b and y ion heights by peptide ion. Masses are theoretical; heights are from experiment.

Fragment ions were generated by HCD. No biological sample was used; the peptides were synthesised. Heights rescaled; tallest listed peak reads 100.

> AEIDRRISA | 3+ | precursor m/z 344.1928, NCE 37
[177.087:41] "y(2)+"
[201.087:17] "b(2)+"
[301.690:100] "y(5)++"
[359.204:22] "y(6)++"
[415.746:68] "y(7)++"
[446.272:21] "y(4)+"
[471.262:23] "b(8)++"
[480.267:52] "y(8)++"
[602.373:3] "y(5)+"
[717.400:2] "y(6)+"

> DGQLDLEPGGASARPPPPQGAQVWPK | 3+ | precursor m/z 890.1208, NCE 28
[147.113:1] "y(1)+"
[173.056:5] "b(2)+"
[244.166:20] "y(2)+"
[301.114:24] "b(3)+"
[414.198:7] "b(4)+"
[430.245:10] "y(3)+"
[529.225:9] "b(5)+"
[529.313:2] "y(4)+"
[642.309:6] "b(6)+"
[651.354:2] "y(12)++"
[764.923:1] "y(14)++"
[771.352:8] "b(7)+"
[808.439:3] "y(15)++"
[872.468:5] "y(17)++"
[900.979:3] "y(18)++"
[949.505:100] "y(19)++"
[1014.026:18] "y(20)++"
[1070.568:14] "y(21)++"
[1128.082:20] "y(22)++"
[1184.624:9] "y(23)++"
[1204.647:1] "y(11)+"
[1301.700:5] "y(12)+"

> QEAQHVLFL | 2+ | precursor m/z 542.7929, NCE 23
[132.102:31] "y(1)+"
[258.108:10] "b(2)+"
[279.170:100] "y(2)+"
[329.146:3] "b(3)+"
[347.169:11] "b(6)++"
[392.254:8] "y(3)+"
[403.711:31] "b(7)++"
[457.204:1] "b(4)+"
[477.246:41] "b(8)++"
[491.323:2] "y(4)+"
[594.263:6] "b(5)+"
[628.382:5] "y(5)+"
[693.331:18] "b(6)+"
[756.440:2] "y(6)+"
[806.416:49] "b(7)+"
[827.477:17] "y(7)+"
[953.484:11] "b(8)+"
[956.520:3] "y(8)+"

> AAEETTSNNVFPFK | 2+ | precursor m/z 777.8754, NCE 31
[143.081:29] "b(2)+"
[147.113:25] "y(1)+"
[272.124:18] "b(3)+"
[294.181:21] "y(2)+"
[391.234:100] "y(3)+"
[401.167:7] "b(4)+"
[502.214:4] "b(5)+"
[538.302:52] "y(4)+"
[637.371:5] "y(5)+"
[642.317:2] "y(11)++"
[690.294:2] "b(7)+"
[751.414:8] "y(6)+"
[865.457:10] "y(7)+"
[918.380:2] "b(9)+"
[952.489:23] "y(8)+"
[1017.448:4] "b(10)+"
[1053.536:25] "y(9)+"
[1154.584:26] "y(10)+"
[1164.517:1] "b(11)+"
[1283.627:10] "y(11)+"
[1412.669:3] "y(12)+"

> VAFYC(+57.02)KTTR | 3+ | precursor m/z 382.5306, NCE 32
[171.113:13] "b(2)+"
[175.119:17] "y(1)+"
[253.158:2] "y(4)++"
[276.167:8] "y(2)+"
[333.174:31] "y(5)++"
[377.214:35] "y(3)+"
[414.705:41] "y(6)++"
[488.239:21] "y(7)++"
[505.309:52] "y(4)+"
[523.758:11] "y(8)++"
[665.340:100] "y(5)+"
[828.403:67] "y(6)+"
[975.472:3] "y(7)+"

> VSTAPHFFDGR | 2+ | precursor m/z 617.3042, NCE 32
[175.119:28] "y(1)+"
[187.108:12] "b(2)+"
[232.140:51] "y(2)+"
[288.155:7] "b(3)+"
[347.167:6] "y(3)+"
[359.193:4] "b(4)+"
[389.685:26] "y(6)++"
[438.212:64] "y(7)++"
[473.730:8] "y(8)++"
[494.236:10] "y(4)+"
[524.254:7] "y(9)++"
[567.770:13] "y(10)++"
[641.304:40] "y(5)+"
[778.363:18] "y(6)+"
[875.416:100] "y(7)+"
[946.453:12] "y(8)+"
[1002.468:7] "b(9)+"
[1047.501:8] "y(9)+"
[1134.533:7] "y(10)+"